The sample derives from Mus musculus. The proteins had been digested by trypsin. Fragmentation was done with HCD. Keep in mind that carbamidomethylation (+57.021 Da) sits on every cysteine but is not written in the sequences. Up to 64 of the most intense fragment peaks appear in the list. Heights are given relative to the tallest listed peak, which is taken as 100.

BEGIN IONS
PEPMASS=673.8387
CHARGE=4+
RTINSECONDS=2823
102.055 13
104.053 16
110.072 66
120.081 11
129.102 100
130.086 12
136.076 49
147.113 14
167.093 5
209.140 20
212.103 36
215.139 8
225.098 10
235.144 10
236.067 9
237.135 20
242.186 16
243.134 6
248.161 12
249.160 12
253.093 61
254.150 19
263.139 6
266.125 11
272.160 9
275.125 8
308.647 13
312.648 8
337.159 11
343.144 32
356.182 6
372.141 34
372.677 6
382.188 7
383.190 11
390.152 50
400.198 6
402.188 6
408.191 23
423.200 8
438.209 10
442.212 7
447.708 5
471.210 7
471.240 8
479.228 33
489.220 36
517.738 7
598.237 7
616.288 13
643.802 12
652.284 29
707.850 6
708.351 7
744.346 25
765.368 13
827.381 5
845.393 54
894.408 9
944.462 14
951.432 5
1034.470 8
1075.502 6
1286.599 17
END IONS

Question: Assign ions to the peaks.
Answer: y1 +K at 147.113 | y2 +T at 248.161 | y3 +C at 408.191 | y4 +A at 479.228 | y5 +H at 616.288 | y5^2 at 308.647 | y6^2 +G at 337.159 | y7 +A at 744.346 | y7^2 at 372.677 | y8 +T at 845.393 | y8^2 at 423.200 | y9 +V at 944.462 | y10 +M at 1075.502 | y12 +PN at 1286.599 | y12^2 at 643.802 | y13^2 +K at 707.850 | b2 +DH at 253.093 | b3 +H at 390.152 | b4 +V at 489.220 | b5 +Y at 652.284 | b6 +L at 765.368 | b6^2 at 383.190 | b7 +E at 894.408 | b7^2 at 447.708 | b8 +G at 951.432 | y1-18 at 129.102 | y1-17 at 130.086 | y8-18 at 827.381 | b3-18 at 372.141 | b4-18 at 471.210 | b9-18 at 1034.470 | b9-18^2 at 517.738 | a2 at 225.098 | internal HV-28 at 209.140 | internal PN at 212.103 | internal TL at 215.139 | internal VY-28 at 235.144 | internal HV at 237.135 | internal LK at 242.186 | internal LE at 243.134 | internal GTL-18 at 254.150 | internal VY at 263.139 | internal AGH at 266.125 | internal GTL at 272.160 | internal HH at 275.125 | internal PNM at 343.144 | internal HVY at 400.198 | internal PNMV at 442.212 | internal KPNM at 471.240 | E immonium at 102.055 | M immonium at 104.053 | H immonium at 110.072 | Y immonium at 136.076 | y13^2 M+1 at 708.351

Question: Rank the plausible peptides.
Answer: DHHVYLEGTLLKPNMVTAGHACTK
Estimated confidence: confident, 99%

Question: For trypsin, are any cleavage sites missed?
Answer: Missed cleavages: none.